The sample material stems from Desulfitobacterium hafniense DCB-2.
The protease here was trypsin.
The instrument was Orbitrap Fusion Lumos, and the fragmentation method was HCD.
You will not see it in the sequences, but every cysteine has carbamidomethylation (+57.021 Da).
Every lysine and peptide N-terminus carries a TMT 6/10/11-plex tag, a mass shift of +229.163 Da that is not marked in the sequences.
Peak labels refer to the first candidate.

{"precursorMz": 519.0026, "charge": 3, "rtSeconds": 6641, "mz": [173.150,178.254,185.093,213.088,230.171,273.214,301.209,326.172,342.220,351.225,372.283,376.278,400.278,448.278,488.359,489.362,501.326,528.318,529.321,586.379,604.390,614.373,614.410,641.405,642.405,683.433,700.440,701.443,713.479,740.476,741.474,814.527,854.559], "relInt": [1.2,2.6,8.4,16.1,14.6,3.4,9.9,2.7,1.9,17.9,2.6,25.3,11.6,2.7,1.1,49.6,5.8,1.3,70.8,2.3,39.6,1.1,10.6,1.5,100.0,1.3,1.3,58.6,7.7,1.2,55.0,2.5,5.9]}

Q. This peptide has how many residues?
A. Length: 10 residues.

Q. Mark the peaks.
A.
642.405,b4
529.321,b3
701.443,y4
741.474,b5
489.362,y2
604.390,y3
376.278,y1
351.225,y4^2
213.088,internal PD
230.171,whole tag
400.278,b2
614.410,a4
301.209,b1
185.093,internal PD-28
713.479,a5
854.559,b6
501.326,a3
273.214,a1
326.172,internal LPD
372.283,a2
814.527,y5
586.379,y3-18
342.220,y4-18^2
683.433,y4-18

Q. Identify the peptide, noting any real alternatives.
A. AVELVLPDLK - confident